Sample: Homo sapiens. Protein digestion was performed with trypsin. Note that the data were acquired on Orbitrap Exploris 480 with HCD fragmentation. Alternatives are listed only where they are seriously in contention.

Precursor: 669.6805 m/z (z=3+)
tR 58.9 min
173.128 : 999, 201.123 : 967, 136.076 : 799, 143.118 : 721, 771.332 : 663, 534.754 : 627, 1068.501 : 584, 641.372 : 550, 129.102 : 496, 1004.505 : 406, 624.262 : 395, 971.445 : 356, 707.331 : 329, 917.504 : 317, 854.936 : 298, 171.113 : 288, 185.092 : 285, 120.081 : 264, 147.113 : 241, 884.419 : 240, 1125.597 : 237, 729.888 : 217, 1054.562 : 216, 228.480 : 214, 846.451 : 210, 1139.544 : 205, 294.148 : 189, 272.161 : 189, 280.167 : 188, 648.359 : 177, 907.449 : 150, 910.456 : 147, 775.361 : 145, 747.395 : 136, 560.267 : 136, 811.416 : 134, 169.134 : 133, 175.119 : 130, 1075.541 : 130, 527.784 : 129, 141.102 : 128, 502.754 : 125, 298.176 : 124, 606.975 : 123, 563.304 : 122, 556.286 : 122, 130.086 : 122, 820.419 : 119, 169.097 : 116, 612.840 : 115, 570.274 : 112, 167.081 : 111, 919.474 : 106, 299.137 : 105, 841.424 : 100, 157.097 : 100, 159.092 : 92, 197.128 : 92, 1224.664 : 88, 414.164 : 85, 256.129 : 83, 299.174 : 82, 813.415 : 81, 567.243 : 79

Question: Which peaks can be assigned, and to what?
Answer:
m/z 147.113: y1 +K
m/z 747.395: y6
m/z 917.504: y8 +AV
m/z 1054.562: y9 +H
m/z 527.784: y9²⁺
m/z 1125.597: y10 +A
m/z 563.304: y10²⁺
m/z 1224.664: y11 +V
m/z 612.840: y11²⁺
m/z 648.359: y12²⁺ +A
m/z 729.888: y13²⁺ +Y
m/z 811.416: y14²⁺ +Y
m/z 854.936: y15²⁺ +S
m/z 171.113: b2 +GL
m/z 299.174: b3 +Q
m/z 129.102: y1-H2O
m/z 130.086: y1-NH3
m/z 910.456: y16-NH3²⁺
m/z 143.118: a2
m/z 272.161: internal AVT
m/z 414.164: internal SYY
m/z 136.076: imm(Y)

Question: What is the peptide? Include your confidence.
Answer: GLQSYYAVAHAVTERVDK, 0.99

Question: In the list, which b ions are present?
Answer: b2 and b3.

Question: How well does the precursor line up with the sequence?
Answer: The calculated value is m/z 669.6813, and the resulting error is -1.2 ppm.

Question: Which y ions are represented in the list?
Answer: y1, y6, y8, y9, y10, y11, y12, y13, y14 and y15.

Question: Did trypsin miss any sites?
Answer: 1 left uncut: after R15.